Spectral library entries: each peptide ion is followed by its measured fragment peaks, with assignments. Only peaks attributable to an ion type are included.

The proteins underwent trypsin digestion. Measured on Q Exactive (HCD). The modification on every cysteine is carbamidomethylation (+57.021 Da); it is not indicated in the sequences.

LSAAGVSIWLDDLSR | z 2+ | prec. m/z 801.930
159.077 3 internal SA
159.091 6 imm W
173.129 6 a2
175.119 5 y1
183.113 10 b2-H2O
201.124 6 b2
212.103 32 internal SAA-H2O
228.134 4 internal AGV
230.113 4 internal SAA
254.150 21 b3-H2O
272.158 7 b3
287.135 4 internal SAAG
299.171 16 internal AAGV
325.187 15 b4-H2O
357.215 3 internal GVSI
358.208 4 y3-NH3
375.235 11 y3
382.207 5 b5-H2O
400.217 5 b5
471.290 4 a6
481.277 7 b6-H2O
490.262 15 y4
499.287 3 b6
568.307 3 b7-H2O
586.321 2 b7
605.290 12 y5
718.373 19 y6
904.452 65 y7
1017.539 27 y8
1086.552 3 y9-H2O
1104.569 100 y9
1203.640 14 y10
1260.657 38 y11
1331.687 13 y12
1402.721 5 y13
Reliability: very strong

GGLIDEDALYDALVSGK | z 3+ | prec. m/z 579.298
129.103 24 y1-H2O
136.076 100 imm Y
147.113 16 y1
157.134 12 internal AL-CO
185.129 6 internal AL
187.072 6 internal DA
200.140 5 a3
201.125 51 internal ID-CO
204.135 11 y2
217.083 5 internal DE-CO
228.135 35 b3
229.119 25 internal ID
245.079 5 internal DE
251.104 4 internal YD-CO
279.100 21 internal YD
291.168 56 y3
300.157 22 internal DAL
313.224 13 a4
341.221 4 b4
350.137 16 internal YDA
360.105 14 internal DED
390.237 50 y4
431.143 23 internal DEDA
463.222 6 internal DALY
485.314 4 y5-H2O
503.321 31 y5
574.361 54 y6
671.373 5 y7-H2O
689.385 92 y7
771.360 24 b8
852.450 81 y8
884.439 14 b9
965.533 19 y9
Reliability: very strong

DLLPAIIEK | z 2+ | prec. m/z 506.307
129.102 6 y1-H2O
130.086 2 y1-NH3
141.102 2 internal PA-CO
147.113 5 y1
169.097 13 internal PA
201.124 85 a2
229.118 61 b2
243.133 1 internal IE
258.146 2 y2-H2O
276.156 5 y2
282.181 32 internal LPA
335.711 17 y6^2+
342.202 2 b3
389.239 16 y3
392.256 2 y7^2+
395.265 13 internal LLPA
502.324 7 y4
524.311 12 internal PAIIE
573.360 6 y5
670.414 100 y6
783.498 20 y7
Reliability: very strong

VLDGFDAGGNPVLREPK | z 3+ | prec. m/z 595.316
120.081 16 imm F
129.103 6 y1-H2O
130.086 4 y1-NH3
147.113 7 y1
177.103 3 internal GF-CO
185.165 81 a2
201.124 3 internal LD-CO
205.098 4 internal GF
213.160 24 b2
226.155 6 y2-H2O
229.095 1 internal GGN
229.119 4 internal LD
244.095 1 internal DAG
244.166 31 y2
263.103 4 internal FD
286.141 2 internal LDG
320.125 10 internal DGF
328.188 6 b3
355.199 4 y3-H2O
419.761 5 y7^2+
435.152 8 internal DGFD
466.318 1 internal PVLR
511.298 1 y4-H2O
529.310 12 y4
533.806 9 y10^2+
569.324 32 y11^2+
626.837 26 y12^2+
642.397 12 y5
700.375 10 y13^2+
728.884 46 y14^2+
777.390 9 y15-H2O^2+
777.888 11 y15-NH3^2+
786.397 100 y15^2+
820.506 4 y7-H2O
821.492 5 y7-NH3
838.517 43 y7
842.939 23 y16^2+
935.527 1 y8-NH3
952.565 6 y8
992.563 1 y9-NH3
1049.582 4 y10-NH3
1066.604 22 y10
1120.614 2 y11-NH3
1137.645 11 y11
1235.642 2 y12-NH3
1252.671 9 y12
Reliability: very strong